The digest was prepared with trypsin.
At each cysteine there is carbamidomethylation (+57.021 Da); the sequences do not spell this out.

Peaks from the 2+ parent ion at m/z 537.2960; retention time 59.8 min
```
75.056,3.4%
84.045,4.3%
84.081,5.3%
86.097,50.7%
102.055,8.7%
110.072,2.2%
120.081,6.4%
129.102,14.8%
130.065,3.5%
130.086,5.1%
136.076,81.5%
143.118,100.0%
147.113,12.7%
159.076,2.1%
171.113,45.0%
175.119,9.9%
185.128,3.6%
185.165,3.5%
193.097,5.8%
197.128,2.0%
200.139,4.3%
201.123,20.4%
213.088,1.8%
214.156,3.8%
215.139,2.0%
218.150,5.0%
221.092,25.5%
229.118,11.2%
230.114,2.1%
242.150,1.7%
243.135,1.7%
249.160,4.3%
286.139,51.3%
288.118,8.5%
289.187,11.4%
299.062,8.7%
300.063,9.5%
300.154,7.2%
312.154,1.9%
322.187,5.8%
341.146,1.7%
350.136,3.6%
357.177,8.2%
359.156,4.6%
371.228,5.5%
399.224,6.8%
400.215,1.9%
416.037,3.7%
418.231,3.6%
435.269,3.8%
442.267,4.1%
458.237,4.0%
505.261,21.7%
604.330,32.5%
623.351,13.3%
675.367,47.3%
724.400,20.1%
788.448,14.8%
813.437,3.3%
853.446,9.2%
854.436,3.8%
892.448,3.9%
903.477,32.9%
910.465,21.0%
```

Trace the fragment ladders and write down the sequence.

The precursor sits at m/z 537.2960 with charge 2+, so the neutral mass is 1072.577 Da.

y series, read from the C-terminus, starting from water plus a proton (19.018):
y1 147.113: +128.095 = K
y2 218.150: +71.037 = A
y3 289.187: +71.037 = A
y4 418.231: +129.044 = E
y5 505.261: +87.030 = S
y6 604.330: +99.069 = V
y7 675.367: +71.037 = A
y8 788.448: +113.081 = L/I
y9 903.477: +115.029 = D
Gap between the last y ion and the whole peptide (MH+): 170.11 = a mass that would fit A + V, or G + L/I

b ions read from the N-terminal end; the starting point is a proton (1.007):
b2 171.113: +170.106 = a mass that would fit A + V, or G + L/I
b3 286.139: +115.026 = D
b4 399.224: +113.085 = L/I

Reading, N- to C-terminus: <170.106>DLAVSEAAK (unresolved stretches are given as masses). L = Leu or Ile.

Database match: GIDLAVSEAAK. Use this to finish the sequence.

- GI: calculated 170.106, observed 170.106
Whole peptide: calculated 1072.576 Da, measured 1072.577.

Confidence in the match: 0.99
Peak assignments:
147.113 y1 +K
218.150 y2 +A
289.187 y3 +A
418.231 y4 +E
505.261 y5 +S
604.330 y6 +V
675.367 y7 +A
788.448 y8 +L
903.477 y9 +D
171.113 b2 +GI
286.139 b3 +D
399.224 b4 +L
129.102 y1-H2O
130.086 y1-NH3
200.139 y2-H2O
201.123 y2-NH3
400.215 y4-H2O
143.118 a2
371.228 a4
185.128 internal LA
229.118 internal ID
288.118 internal SEA
300.154 internal DLA
359.156 internal SEAA
84.045 imm E-H2O
84.081 imm K-NH3
86.097 imm L/I
102.055 imm E